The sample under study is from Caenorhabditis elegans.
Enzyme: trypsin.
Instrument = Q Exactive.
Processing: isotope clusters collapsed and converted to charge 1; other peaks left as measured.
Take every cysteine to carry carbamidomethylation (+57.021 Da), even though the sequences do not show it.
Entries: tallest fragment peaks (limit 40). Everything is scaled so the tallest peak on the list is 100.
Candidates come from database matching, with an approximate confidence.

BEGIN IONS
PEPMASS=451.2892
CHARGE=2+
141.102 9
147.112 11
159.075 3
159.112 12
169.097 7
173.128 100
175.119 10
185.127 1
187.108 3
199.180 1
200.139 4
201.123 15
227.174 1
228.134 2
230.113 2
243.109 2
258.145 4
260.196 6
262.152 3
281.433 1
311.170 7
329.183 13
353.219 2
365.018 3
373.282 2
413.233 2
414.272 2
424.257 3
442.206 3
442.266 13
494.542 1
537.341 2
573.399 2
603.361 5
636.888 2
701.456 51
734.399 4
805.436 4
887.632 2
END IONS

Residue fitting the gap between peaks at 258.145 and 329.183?
Gap: 71.038 | Match: alanine (A) | Residue mass: 71.037

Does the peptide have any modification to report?
No modifications to list.

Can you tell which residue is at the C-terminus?
K (lysine).

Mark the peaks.
147.112 y1 +K
260.196 y2 +L
373.282 y3 +I
573.399 y5 +TV
701.456 y7 +GA
201.123 b2 +SL
258.145 b3 +G
329.183 b4 +A
311.170 b4-H2O
173.128 a2
199.180 int. IL-CO
227.174 int. IL
230.113 int. GAT

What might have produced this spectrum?
SLGATVILK (99%)